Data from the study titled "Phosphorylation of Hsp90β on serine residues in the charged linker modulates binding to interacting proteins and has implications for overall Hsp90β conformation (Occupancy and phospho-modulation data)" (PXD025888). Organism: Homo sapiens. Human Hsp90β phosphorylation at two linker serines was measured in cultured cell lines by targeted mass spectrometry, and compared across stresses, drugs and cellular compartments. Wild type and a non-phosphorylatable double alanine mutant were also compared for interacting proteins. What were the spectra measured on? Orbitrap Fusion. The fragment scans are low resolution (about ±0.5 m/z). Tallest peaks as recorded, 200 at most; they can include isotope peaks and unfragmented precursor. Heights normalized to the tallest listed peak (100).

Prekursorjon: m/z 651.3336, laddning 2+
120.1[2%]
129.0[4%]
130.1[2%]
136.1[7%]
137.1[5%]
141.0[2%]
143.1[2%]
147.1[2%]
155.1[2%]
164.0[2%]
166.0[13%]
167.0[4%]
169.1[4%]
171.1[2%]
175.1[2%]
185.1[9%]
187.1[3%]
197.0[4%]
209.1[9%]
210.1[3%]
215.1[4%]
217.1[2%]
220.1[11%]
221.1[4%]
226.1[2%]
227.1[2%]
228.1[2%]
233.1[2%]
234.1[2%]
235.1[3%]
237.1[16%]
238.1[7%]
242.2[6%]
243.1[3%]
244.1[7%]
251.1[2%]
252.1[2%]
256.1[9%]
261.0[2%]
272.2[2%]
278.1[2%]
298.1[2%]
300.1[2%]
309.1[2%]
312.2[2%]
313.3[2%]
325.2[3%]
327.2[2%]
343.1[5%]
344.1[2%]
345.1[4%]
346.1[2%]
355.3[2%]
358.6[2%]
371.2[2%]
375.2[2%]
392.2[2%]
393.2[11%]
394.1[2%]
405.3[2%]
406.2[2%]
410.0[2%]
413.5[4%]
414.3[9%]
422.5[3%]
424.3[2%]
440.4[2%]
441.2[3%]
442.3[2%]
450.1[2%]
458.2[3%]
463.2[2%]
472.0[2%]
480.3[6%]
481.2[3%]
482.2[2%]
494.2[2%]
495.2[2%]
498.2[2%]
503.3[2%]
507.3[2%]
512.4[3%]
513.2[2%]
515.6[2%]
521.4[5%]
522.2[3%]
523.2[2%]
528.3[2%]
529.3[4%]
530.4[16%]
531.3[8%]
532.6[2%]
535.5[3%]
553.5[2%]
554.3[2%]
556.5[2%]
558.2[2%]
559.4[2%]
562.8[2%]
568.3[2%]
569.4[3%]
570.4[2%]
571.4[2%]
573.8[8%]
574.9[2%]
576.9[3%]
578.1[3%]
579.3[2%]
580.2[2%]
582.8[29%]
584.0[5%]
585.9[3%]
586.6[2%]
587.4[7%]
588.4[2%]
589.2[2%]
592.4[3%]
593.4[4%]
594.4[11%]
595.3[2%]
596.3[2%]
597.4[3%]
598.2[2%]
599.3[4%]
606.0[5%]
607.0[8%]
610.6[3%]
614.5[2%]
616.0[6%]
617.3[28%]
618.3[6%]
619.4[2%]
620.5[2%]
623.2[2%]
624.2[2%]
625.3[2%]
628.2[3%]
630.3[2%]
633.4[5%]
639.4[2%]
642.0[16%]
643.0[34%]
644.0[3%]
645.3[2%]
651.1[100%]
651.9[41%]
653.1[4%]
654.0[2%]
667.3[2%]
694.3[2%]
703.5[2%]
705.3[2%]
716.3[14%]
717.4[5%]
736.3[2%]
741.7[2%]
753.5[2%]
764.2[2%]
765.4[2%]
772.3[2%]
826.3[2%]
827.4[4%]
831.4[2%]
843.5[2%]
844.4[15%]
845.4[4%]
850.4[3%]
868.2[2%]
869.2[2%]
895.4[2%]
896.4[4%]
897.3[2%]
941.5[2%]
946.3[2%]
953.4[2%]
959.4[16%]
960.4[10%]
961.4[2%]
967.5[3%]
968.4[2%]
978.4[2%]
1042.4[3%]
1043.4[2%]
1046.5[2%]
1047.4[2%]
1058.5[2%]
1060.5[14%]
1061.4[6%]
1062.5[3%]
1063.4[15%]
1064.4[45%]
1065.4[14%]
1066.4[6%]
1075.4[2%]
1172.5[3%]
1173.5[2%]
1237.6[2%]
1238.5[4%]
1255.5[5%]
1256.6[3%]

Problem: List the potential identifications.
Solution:
#1 AGLTDQVSHHAR[+10.0083] 99%

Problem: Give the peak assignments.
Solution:
* 617.3 = y5
* 530.4 = y4
* 959.4 = y8
* 642.0 = precursor-18(2+)
* 844.4 = y7
* 1060.5 = y9
* 716.3 = y6
* 393.2 = y3
* 960.4 = y8+i
* 185.1 = y1
* 256.1 = y2
* 587.4 = y10(2+)
* 480.3 = y8(2+)
* 1061.4 = y9+i
* 618.3 = y5+i
* 616.0 = y11(2+)
* 242.2 = b3
* 717.4 = y6+i
* 343.1 = b4
* 845.4 = y7+i
* 827.4 = y7-17
* 599.3 = y5-18
* 129.0 = b2
* 458.2 = b5
* 325.2 = b4-18
* 1046.5 = b10
* 375.2 = y3-18
* 568.3 = b6-18
* 394.1 = y3+i

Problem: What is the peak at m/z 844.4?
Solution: m/z 844.4 represents y7, namely the last 7 residues (QVSHHAR), charge 1+.

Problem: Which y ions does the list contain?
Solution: y1, y2, y3, y4, y5, y6, y7, y8, y9, y10 and y11.